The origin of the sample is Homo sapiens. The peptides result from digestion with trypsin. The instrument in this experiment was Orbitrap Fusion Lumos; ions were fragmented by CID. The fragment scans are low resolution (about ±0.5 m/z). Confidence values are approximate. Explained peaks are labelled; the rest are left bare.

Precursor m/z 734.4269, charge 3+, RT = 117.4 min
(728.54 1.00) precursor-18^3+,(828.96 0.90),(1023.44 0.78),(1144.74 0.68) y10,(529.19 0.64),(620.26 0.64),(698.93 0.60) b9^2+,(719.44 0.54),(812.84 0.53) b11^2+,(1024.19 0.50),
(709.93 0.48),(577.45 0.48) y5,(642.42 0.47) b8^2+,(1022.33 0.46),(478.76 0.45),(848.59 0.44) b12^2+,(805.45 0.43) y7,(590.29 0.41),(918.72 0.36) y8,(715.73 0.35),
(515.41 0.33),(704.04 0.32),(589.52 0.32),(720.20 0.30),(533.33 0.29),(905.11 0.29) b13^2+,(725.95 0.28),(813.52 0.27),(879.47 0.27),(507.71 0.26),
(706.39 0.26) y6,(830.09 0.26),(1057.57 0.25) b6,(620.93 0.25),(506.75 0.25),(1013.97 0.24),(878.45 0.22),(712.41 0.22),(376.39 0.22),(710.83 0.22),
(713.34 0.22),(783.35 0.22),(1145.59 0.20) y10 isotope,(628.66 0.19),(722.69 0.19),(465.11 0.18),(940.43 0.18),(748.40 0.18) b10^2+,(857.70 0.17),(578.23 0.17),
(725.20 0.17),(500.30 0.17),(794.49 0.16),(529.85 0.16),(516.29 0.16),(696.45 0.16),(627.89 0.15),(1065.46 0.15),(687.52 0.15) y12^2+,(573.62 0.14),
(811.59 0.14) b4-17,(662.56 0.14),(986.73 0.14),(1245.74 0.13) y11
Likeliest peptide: [TMT6plex]-GK[TMT6plex]SPQTPELVEALAFR
Match confidence: near certain, 99%
Molecular formula: C94[13C]8H167N23[15N]2O28
Calculated monoisotopic mass: 2200.2621 Da
Precursor error: -1.5 ppm
Share of listed intensity explained: 32%
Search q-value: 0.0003
Protein match: Constitutive coactivator of PPAR-gamma-like protein 1 (FAM120A, Q9NZB2)
Protein positions: 650-665
Observed mass: 2200.259 Da